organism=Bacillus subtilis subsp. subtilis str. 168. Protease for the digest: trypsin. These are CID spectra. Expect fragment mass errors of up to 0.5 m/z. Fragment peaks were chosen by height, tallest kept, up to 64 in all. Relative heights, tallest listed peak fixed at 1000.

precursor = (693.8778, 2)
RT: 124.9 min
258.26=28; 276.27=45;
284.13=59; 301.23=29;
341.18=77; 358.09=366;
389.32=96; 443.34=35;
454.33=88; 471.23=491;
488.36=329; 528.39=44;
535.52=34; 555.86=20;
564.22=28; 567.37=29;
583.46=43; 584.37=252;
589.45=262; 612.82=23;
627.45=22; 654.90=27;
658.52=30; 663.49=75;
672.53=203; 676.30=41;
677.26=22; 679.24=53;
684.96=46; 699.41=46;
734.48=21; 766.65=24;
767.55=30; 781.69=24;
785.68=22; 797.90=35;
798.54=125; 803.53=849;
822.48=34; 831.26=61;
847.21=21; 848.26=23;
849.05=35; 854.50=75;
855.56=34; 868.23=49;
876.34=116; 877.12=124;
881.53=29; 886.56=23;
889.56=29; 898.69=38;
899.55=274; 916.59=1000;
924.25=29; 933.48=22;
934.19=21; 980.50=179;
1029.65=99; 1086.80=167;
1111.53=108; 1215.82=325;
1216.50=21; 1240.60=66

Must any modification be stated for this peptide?
Yes, it has carbamylation on the N-terminus.

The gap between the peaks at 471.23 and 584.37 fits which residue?
A difference of 113.14 is observed; it matches leucine or isoleucine (L/I), residue mass 113.08.

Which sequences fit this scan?
[+43.0058]-QEGLIDVTVLEK (strong, 90%)

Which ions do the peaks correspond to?
y2 = 276.27; y3 = 389.32; y4 = 488.36; y5 = 589.45; y7 = 803.53; y8 = 916.59; y9 = 1029.65; y10 = 1086.80; y11 = 1215.82; b2 = 301.23; b3 = 358.09; b4 = 471.23; b5 = 584.37; b6 = 699.41; b7 = 798.54; b8 = 899.55; b10 = 1111.53; b11 = 1240.60; y2-H2O = 258.26; b2-NH3 = 284.13; b3-NH3 = 341.18; b4-NH3 = 454.33; b5-NH3 = 567.37; b8-H2O = 881.53; b9-H2O = 980.50; a4 = 443.34; precursor-H2O++ = 684.96

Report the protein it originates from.
Heme-degrading monooxygenase HmoA (hmoA, O31534), residues 31 to 42.

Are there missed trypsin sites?
The peptide contains none.

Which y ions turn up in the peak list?
y2, y3, y4, y5, y7, y8, y9, y10 and y11.